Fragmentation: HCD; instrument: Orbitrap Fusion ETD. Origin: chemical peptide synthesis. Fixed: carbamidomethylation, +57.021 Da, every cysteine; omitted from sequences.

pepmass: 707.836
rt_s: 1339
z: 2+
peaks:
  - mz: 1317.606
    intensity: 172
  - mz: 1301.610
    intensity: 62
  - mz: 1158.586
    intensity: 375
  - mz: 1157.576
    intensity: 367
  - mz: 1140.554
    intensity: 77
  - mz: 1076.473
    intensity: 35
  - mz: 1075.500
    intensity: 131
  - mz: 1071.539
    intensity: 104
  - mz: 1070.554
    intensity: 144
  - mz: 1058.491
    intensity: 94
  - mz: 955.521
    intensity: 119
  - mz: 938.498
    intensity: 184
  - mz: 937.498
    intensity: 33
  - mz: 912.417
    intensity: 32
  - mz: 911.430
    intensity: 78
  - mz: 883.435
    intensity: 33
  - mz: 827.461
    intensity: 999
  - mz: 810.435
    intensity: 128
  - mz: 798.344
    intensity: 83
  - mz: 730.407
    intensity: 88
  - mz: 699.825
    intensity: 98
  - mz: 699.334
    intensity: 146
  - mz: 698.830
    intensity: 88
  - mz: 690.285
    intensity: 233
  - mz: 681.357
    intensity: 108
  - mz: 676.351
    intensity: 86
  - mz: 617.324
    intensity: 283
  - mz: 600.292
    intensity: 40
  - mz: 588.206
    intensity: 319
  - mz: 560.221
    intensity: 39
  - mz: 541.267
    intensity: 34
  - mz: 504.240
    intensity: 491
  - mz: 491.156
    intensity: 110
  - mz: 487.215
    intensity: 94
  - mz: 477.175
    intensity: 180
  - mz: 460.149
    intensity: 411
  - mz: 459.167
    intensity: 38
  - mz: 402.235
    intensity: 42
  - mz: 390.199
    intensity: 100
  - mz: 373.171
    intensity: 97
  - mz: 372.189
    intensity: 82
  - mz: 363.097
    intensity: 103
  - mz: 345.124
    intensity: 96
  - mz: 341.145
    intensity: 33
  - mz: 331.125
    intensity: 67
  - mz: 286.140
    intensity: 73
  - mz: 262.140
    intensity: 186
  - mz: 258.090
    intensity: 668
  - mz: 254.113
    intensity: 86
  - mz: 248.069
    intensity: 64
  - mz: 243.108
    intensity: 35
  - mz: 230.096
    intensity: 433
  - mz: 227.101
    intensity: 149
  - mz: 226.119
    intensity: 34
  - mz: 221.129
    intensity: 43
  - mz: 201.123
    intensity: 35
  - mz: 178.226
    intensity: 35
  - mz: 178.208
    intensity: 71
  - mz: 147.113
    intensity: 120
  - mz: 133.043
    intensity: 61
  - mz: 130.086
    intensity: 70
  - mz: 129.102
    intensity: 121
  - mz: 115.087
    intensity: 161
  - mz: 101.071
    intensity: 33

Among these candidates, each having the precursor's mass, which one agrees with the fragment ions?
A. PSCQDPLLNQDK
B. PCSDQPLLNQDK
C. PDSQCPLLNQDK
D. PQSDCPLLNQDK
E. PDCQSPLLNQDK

B, which is PCSDQPLLNQDK. In terms of matched b and y ions, the counts are 13 for A, 17 for B, 11 for C, 12 for D and 11 for E.

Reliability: confident
Peak assignments: y1 (147.113), y2 (262.140), y3 (390.199), y4 (504.240), y5 (617.324), y6 (730.407), y7 (827.461), y8 (955.521), y9 (1070.554), y10 (1157.576), y11 (1317.606), b2 (258.090), b3 (345.124), b4 (460.149), b5 (588.206), b7 (798.344), b8 (911.430), y1-H2O (129.102), y1-NH3 (130.086), y3-H2O (372.189), y3-NH3 (373.171), y4-NH3 (487.215), y5-NH3 (600.292), y7-NH3 (810.435), y8-H2O (937.498), y8-NH3 (938.498), y10-NH3 (1140.554), a2 (230.096), a5 (560.221), a8 (883.435), p-H2O++ (698.830), internal-QP (226.119), internal-NQ (243.108), internal-CS (248.069), internal-SDQ (331.125), internal-DQP (341.145), internal-CSD (363.097), internal-CSDQ (491.156), internal-PLLNQD (681.357), Q immonium (101.071), C(cam) immonium (133.043), p-H2O++ M+1 (699.334), p-H2O++ M+2 (699.825), y10 M+1 (1158.586)